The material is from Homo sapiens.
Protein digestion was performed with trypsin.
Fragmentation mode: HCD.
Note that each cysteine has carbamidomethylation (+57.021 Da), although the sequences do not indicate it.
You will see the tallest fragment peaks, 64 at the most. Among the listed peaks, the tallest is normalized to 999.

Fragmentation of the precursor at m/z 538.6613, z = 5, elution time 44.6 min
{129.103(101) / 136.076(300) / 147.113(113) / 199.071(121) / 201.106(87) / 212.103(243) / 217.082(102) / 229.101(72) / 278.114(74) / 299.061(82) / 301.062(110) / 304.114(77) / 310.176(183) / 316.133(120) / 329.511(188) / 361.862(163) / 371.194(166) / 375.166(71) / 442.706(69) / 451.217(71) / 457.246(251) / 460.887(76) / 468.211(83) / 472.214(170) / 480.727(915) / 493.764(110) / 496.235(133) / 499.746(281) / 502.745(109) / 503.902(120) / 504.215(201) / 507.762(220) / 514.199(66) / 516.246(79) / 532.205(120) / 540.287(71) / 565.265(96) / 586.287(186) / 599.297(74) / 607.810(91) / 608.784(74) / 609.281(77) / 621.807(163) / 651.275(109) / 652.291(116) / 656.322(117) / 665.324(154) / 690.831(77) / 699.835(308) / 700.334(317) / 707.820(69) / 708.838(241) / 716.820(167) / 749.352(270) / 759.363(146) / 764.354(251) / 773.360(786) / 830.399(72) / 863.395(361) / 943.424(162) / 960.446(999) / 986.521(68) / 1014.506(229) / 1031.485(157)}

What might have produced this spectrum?
RHSDKYNIPMSSEIAPNYEFYK
Probability: 99%

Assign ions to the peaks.
mz,ion
129.103,y1-H2O
136.076,immonium Y
147.113,y1
199.071,int. SE-H2O
201.106,int. PM-CO
212.103,int. PN
217.082,int. SE
229.101,int. PM
278.114,int. YN
304.114,int. SSE
310.176,y2
316.133,int. PMS
371.194,b9+++
375.166,int. PNY
442.706,b7-NH3++
451.217,b7++
457.246,y3
472.214,y7-NH3++
480.727,y7++
507.762,b8++
516.246,y8++
532.205,int. PMSSE
586.287,y4
621.807,b10++
651.275,int. PNYEF
656.322,b11-H2O++
665.324,b11++
699.835,b12-H2O++
700.334,b12-H2O++ M+1
708.838,b12++
749.352,y5
764.354,b13-H2O++
773.360,b13++
863.395,y6
943.424,y7-NH3
960.446,y7
986.521,a8
1014.506,b8
1031.485,y8

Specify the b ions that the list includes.
b7, b8, b9, b10, b11, b12 and b13.